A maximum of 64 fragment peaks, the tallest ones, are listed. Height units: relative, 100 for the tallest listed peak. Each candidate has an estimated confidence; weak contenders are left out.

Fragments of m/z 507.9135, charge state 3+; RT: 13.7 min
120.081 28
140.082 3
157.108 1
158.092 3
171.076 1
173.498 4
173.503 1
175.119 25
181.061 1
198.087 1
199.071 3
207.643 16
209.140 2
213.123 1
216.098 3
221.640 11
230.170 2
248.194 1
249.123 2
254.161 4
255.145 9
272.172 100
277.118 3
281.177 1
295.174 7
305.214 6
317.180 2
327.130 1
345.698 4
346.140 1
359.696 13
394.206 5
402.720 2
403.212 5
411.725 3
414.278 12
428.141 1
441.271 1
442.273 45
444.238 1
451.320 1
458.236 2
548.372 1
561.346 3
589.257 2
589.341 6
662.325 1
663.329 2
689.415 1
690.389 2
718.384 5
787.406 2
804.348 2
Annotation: 175.119 -> y(1) +R, 272.172 -> y(2) +P, 589.257 -> y(5) +SDD, 804.348 -> y(7) +SQ, 442.273 -> b(1) +[TMTpro]-H, 221.640 -> b(1)++, 589.341 -> b(2) +F, 295.174 -> b(2)++, 718.384 -> b(3) +E, 359.696 -> b(3)++, 403.212 -> b(4)++ +S, 157.108 -> y(1)-H2O, 158.092 -> y(1)-NH3, 254.161 -> y(2)-H2O, 255.145 -> y(2)-NH3, 787.406 -> b(4)-H2O, 394.206 -> b(4)-H2O++, 458.236 -> b(5)-H2O++, 414.278 -> a(1), 561.346 -> a(2), 690.389 -> a(3), 198.087 -> int. SQ-H2O, 216.098 -> int. SQ, 249.123 -> int. FE-CO, 277.118 -> int. FE, 120.081 -> Imm-F, 305.214 -> tag ion
Peptide: [TMTpro]-HFESQSDDPR [99%]
Mods: a TMTpro tag on the N-terminus; Mass error: +0.4 ppm; Intensity explained: 84%; Bond coverage: 7 of 9; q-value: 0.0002; Protein: Caspase-7 (Casp7, A6JI19); Taxon: Rattus norvegicus; Precursor neutral mass: 1520.719 Da

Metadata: The sample was obtained from Rattus norvegicus. Conditions of this sample: material: whole brain. The peptides come from proteins digested with trypsin. Mass spectrometer Orbitrap Fusion, fragmentation HCD.